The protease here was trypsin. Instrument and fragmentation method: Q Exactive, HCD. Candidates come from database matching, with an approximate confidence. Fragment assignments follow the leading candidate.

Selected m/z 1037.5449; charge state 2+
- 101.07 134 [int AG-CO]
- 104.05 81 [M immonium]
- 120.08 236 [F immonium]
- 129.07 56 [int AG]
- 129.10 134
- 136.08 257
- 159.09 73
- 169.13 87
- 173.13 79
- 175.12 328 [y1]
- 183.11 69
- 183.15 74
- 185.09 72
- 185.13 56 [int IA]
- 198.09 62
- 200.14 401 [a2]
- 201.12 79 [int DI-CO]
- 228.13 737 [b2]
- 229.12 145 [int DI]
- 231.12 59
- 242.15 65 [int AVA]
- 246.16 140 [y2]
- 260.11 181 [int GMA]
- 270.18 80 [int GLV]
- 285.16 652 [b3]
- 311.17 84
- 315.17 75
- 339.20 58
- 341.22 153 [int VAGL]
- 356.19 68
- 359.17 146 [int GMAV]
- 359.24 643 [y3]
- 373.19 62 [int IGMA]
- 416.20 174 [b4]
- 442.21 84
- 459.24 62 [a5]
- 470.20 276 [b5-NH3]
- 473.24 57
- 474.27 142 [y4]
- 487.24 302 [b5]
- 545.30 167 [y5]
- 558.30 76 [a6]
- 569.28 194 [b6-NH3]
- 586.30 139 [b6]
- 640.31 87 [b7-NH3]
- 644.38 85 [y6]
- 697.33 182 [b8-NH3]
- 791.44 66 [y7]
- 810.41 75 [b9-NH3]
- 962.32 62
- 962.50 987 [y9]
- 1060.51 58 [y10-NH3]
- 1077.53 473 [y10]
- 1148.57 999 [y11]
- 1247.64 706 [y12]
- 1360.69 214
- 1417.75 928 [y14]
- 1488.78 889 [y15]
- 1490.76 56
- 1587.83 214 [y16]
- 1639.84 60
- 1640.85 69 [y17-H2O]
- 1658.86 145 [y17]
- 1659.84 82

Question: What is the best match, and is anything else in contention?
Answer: NIGMAVAGLVADGNFVADIAR [99%]

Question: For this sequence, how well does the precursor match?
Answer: The theoretical m/z is 1037.5411, which gives an error of +3.6 ppm.

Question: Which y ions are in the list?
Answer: y1, y2, y3, y4, y5, y6, y7, y9, y10, y11, y12, y14, y15, y16 and y17.

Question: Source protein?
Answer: Proteasome subunit alpha type-3 (Prosalpha7, Q9V5C6), residues 73 to 93.